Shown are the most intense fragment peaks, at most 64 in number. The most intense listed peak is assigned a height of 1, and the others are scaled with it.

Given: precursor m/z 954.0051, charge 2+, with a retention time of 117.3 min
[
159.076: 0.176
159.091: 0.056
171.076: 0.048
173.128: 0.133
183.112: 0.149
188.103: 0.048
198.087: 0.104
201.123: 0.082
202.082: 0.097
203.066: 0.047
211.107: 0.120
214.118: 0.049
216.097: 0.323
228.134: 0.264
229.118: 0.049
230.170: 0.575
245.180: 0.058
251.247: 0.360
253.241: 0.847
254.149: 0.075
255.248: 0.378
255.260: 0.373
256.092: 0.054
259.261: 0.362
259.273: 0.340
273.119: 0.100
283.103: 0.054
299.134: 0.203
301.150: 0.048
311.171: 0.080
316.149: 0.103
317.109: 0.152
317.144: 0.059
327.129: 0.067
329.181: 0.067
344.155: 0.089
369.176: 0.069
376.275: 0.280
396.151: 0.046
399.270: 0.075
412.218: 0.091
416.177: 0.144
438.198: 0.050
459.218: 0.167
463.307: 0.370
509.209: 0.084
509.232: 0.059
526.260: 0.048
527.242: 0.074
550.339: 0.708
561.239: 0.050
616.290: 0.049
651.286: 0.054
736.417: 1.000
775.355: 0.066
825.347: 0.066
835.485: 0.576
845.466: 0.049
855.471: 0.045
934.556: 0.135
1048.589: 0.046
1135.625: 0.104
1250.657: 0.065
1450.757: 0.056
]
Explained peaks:
- y1 +K[+229.1629], 376.28
- y2 +S, 463.31
- y3 +S, 550.34
- y4 +W, 736.42
- y5 +V, 835.49
- y6 +V, 934.56
- y7 +N, 1048.59
- y8 +S, 1135.63
- y9 +D, 1250.66
- b2 +LN, 228.13
- b3 +T, 329.18
- b2-NH3, 211.11
- b3-H2O, 311.17
- b4-NH3, 369.18
- b6-H2O, 526.26
- b6-NH3, 527.24
- int. GAS-H2O, 198.09
- int. GAS, 216.10
- int. NTG, 273.12
- int. SNV, 301.15
- int. SID, 316.15
- int. DSN, 317.11
- int. TGAS, 317.14
- int. NTGA, 344.16
- int. DSNV, 416.18
- immonium W, 159.09
- intact tag, 230.17
Hits:
1. LNTGASIDSNVVWSSK[+229.1629] - 0.99
Modifications: a TMT 6/10/11-plex tag on K16
Calculated mass: 1905.9999 Da
Bonds covered: 11 of 15
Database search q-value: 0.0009
Order taken from the database: L1-N2, G4-I7

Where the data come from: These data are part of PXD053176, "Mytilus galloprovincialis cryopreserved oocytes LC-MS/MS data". This one is from Mytilus galloprovincialis. Recorded for this sample: material: oocytes; multiplexed conditions: seawater control, DMSO 1.5 M, ethylene glycol 1.5 M, each cryoprotectant with flash freezing or monitored slow freezing; fraction: 5. The peptides come from proteins digested with trypsin. Instrument: LTQ Orbitrap Elite.